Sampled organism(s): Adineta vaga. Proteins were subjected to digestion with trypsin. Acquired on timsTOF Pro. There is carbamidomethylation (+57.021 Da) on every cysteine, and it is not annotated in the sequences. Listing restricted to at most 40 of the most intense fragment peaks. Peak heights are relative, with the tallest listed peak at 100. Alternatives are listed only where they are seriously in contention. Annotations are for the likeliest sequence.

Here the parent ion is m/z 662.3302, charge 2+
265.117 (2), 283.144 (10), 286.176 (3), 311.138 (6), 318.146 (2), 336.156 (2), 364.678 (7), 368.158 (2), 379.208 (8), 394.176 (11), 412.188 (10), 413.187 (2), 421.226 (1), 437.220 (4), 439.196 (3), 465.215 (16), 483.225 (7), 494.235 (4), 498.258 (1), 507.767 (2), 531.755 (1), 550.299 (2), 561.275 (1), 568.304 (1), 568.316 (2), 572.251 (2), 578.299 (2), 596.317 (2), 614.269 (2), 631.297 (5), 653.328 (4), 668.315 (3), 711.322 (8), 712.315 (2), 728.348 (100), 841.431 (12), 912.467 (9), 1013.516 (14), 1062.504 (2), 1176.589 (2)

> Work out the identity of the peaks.
728.348 (y6) | 465.215 (b4-H2O) | 1013.516 (y9) | 841.431 (y7) | 394.176 (b3-H2O) | 283.144 (a2) | 412.188 (b3) | 912.467 (y8) | 711.322 (y6-NH3) | 379.208 (y3) | 483.225 (b4) | 364.678 (y6++) | 311.138 (b2) | 631.297 (y5) | 494.235 (y4) | 653.328 (prec-H2O++) | 286.176 (int TAI) | 318.146 (int YTA-H2O) | 568.316 (a5) | 336.156 (int YTA) | 578.299 (b5-H2O) | 265.117 (int YT) | 596.317 (b5) | 1176.589 (y10) | 614.269 (y5-NH3) | 421.226 (y7++) | 498.258 (y9-H2O++)

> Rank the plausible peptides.
FYTAIPHDFGR (very strong)

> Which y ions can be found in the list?
y3, y4, y5, y6, y7, y8, y9 and y10.